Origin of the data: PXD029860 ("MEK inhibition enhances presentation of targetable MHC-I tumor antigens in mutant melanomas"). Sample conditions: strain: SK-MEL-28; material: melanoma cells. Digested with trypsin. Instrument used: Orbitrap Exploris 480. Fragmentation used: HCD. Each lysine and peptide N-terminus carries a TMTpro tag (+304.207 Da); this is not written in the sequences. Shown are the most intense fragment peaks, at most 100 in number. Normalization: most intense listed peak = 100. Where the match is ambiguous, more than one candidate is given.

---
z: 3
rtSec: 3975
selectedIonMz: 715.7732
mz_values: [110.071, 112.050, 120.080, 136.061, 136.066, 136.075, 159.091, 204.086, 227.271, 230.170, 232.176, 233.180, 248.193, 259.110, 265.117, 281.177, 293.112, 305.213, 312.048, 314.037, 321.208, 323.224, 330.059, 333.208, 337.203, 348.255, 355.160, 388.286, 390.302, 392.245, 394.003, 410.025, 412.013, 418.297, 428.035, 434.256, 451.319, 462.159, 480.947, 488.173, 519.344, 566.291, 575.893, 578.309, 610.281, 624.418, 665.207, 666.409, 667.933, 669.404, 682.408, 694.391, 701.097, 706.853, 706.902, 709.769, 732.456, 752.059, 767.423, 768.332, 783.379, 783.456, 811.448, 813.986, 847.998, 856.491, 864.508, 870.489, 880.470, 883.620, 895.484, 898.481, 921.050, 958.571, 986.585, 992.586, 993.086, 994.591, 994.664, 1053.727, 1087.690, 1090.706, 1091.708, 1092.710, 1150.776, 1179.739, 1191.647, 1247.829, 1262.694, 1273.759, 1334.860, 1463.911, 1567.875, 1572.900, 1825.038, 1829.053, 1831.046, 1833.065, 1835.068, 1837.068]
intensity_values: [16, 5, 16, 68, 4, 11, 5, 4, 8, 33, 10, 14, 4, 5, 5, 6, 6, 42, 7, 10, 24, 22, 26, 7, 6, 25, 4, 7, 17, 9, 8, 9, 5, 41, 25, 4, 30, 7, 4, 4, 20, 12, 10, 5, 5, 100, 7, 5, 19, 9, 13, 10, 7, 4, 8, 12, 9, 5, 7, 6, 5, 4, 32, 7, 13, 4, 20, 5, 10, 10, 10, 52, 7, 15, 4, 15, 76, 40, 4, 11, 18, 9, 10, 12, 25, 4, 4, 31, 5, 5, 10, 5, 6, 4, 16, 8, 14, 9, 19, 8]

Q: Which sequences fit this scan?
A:
#1 ITYESPPGLKK (very high)

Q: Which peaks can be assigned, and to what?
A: 136.08 imm(Y); 305.21 intact tag; 390.30 a1; 418.30 b1; 451.32 y1; 519.34 b2; 575.89 y5++; 624.42 y6++; 667.93 y7++; 682.41 b3; 709.77 p-H2O+++; 732.46 y8++; 783.46 a4; 811.45 b4; 813.99 y9++; 848.00 b10++; 864.51 y10++; 870.49 a5; 880.47 b5-H2O; 883.62 y2; 898.48 b5; 1053.73 y4; 1150.78 y5; 1247.83 y6; 1262.69 b9; 1334.86 y7; 1463.91 y8

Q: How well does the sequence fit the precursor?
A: With a calculated m/z of 715.7748, the error comes to -2.3 ppm.

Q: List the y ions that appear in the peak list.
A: y1, y2, y4, y5, y6, y7, y8, y9 and y10.